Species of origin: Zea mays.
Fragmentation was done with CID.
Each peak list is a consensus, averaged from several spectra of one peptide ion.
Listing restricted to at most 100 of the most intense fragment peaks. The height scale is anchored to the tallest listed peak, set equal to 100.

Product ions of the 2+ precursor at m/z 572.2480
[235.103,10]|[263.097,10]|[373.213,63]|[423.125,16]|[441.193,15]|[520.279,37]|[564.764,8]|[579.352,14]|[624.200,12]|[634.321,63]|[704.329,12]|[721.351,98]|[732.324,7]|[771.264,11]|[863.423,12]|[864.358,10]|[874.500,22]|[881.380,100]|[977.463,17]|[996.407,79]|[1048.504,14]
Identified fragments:
| m/z | ion |
|---|---|
| 373.213 | y3 |
| 520.279 | y4 |
| 634.321 | y5 |
| 721.351 | y6 |
| 881.380 | y7 |
| 441.193 | y7++ |
| 996.407 | y8 |
| 263.097 | b2 |
| 423.125 | b3 |
| 624.200 | b5 |
| 771.264 | b6 |
| 704.329 | y6-NH3 |
| 864.358 | y7-NH3 |
| 235.103 | a2 |
Peptide call: FDC(cam)SNFPTR
Reliability: confident
PTMs: carbamidomethylation on C3 | Intensity explained: 85% | Backbone bonds with an ion: 6 of 8 | Residues the ladder does not order: P7-R9